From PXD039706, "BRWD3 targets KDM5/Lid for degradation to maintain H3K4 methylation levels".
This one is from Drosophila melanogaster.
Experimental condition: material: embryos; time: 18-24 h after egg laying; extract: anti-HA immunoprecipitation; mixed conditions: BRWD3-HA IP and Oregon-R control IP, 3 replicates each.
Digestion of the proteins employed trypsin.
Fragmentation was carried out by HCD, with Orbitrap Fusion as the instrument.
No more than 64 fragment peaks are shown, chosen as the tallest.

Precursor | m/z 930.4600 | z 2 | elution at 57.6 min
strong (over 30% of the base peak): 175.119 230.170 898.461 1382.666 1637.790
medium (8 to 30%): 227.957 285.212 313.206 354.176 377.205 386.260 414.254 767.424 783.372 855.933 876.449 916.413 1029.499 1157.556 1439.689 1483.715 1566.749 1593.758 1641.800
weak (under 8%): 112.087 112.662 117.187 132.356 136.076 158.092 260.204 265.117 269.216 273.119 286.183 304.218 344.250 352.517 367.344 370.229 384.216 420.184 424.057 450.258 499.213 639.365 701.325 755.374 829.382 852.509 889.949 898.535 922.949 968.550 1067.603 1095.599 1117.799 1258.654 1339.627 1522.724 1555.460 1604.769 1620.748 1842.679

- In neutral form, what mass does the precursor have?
  1858.905 Da, i.e. (m/z − 1.00728) × 2.

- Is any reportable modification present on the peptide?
  Yes. To report: a TMT 6/10/11-plex tag on the N-terminus and oxidation on M1.

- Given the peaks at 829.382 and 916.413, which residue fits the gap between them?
  The spacing of 87.031 matches serine (S), whose residue mass is 87.032.

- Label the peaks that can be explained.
  898.461  p-64^2
1382.666  y12
175.119  y1
230.170  cleaved tag
414.254  b2-64
377.205  b1
916.413  y8
767.424  b5-64
1483.715  y13
1029.499  y9
1157.556  y10
354.176  internal PQQ
136.076  imm(Y)
829.382  y7
639.365  b4-64
701.325  y5
1095.599  b9-64
450.258  a2
273.119  y2-17
112.087  imm(R-17)
1258.654  b10-64
420.184  y3-17
158.092  y1-17

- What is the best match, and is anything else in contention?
  * [+229.1629]-M[+15.9949]TPQQISGAYTFDR, probability 99%